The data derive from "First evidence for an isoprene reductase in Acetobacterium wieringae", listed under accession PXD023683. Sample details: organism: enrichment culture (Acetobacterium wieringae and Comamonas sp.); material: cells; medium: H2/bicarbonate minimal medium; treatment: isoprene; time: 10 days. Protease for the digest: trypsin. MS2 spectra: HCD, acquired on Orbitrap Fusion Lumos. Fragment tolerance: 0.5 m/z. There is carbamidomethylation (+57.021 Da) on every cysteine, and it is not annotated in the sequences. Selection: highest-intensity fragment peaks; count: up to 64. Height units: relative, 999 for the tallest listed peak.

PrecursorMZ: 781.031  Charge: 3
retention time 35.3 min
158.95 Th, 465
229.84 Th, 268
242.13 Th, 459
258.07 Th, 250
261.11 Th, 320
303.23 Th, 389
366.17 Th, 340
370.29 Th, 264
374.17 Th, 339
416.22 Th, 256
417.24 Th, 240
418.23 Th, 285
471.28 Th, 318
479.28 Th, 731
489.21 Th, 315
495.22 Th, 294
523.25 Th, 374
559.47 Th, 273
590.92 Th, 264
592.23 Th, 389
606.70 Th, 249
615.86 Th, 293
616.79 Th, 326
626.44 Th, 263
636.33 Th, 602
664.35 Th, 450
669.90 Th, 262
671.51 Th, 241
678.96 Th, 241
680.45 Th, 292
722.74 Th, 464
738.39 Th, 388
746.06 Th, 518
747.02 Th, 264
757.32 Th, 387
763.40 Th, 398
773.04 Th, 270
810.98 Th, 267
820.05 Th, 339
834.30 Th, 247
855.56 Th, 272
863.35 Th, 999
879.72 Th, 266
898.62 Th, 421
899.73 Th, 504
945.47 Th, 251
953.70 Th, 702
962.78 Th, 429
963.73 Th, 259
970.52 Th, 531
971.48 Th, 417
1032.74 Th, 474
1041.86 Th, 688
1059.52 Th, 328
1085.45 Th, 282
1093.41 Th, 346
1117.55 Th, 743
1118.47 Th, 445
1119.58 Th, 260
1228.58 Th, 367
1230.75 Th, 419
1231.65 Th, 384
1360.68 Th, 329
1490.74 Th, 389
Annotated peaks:
y_3	374.17
y_4	489.21
y_5	626.44
y_7	855.56
y_8	970.52
y_9	1117.55
y_9^2	559.47
y_10	1230.75
y_10^2	615.86
y_11^2	680.45
y_12	1490.74
y_12^2	746.06
y_14^2	863.35
y_15^2	898.62
y_16^2	962.78
y_18^2	1041.86
b_5	418.23
y_11-18^2	671.51
b_3-18	242.13
b_9-17	834.30
y_8+i	971.48
y_9+i	1118.47
y_10+i	1231.65
Proposed sequence: GTTGTQASFMELFDNDHDKVK
How sure: 99%
Theoretical neutral mass: 2340.0692 Da | Observed mass: 2340.071 Da | Order not shown by the fragments: G1-T3, G4-T5, S8-F9, N15-D16, K19-K21